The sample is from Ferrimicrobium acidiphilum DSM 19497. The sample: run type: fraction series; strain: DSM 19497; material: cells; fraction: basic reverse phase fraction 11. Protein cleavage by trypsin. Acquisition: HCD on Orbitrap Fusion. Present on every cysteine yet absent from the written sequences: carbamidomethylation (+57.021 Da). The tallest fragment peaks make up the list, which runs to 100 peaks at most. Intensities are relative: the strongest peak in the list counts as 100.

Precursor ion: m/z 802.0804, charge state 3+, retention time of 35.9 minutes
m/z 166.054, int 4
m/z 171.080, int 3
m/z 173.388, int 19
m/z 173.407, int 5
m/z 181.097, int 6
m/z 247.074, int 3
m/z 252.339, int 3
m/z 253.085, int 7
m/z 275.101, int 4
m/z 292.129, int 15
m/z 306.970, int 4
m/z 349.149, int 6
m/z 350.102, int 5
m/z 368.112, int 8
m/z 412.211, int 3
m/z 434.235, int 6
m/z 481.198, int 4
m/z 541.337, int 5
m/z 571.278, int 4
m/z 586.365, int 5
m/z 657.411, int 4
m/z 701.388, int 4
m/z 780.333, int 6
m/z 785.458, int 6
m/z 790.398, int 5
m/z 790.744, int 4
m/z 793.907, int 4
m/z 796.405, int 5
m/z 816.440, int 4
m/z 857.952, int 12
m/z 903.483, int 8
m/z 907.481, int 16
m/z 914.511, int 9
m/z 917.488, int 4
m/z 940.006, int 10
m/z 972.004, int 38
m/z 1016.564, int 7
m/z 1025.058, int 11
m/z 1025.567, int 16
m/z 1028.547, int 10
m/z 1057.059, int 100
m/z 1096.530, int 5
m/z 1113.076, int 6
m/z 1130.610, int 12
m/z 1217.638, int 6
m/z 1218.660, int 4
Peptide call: YQGIEVARPTM[Oxidation]EVEQALLNAR [0.99]
Modified residues: oxidation on M11; Molecular formula: C103H170N30O34S; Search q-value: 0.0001; Measured neutral mass: 2403.219 Da
Fragment assignments: b2-NH3 (275.10), b2 (292.13), b3 (349.15), y5 (586.37), y6 (657.41), y7 (785.46), p-NH3+++ (796.41), y15++ (857.95), y16++ (907.48), y8 (914.51), b8 (917.49), y17-CH4SO++ (940.01), y17++ (972.00), y19-CH4SO++ (1025.06), y19-CH4SO++ 13C (1025.57), y18++ (1028.55), y19++ (1057.06)